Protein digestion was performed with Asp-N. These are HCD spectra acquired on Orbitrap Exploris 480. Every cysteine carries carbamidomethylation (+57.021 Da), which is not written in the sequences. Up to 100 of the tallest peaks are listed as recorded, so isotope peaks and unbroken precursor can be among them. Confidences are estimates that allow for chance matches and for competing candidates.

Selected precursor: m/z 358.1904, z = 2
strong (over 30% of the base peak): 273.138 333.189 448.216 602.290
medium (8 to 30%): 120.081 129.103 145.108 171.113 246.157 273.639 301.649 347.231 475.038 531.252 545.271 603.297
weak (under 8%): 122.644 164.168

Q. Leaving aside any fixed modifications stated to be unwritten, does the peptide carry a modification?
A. Nope.

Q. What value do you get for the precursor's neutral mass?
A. Evaluating 2 × (m/z − 1.00728) gives 714.366 Da.

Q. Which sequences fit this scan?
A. IGPDSRA (99%)

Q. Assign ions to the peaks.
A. b2 171.11 | y2 246.16 | y5++ 273.14 | y5++ iso1 273.64 | y6++ 301.65 | y3 333.19 | y4 448.22 | y5 545.27 | y6 602.29 | y6 iso1 603.30

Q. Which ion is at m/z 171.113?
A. m/z 171.113 is b2: the first 2 residues (IG), charge 1+.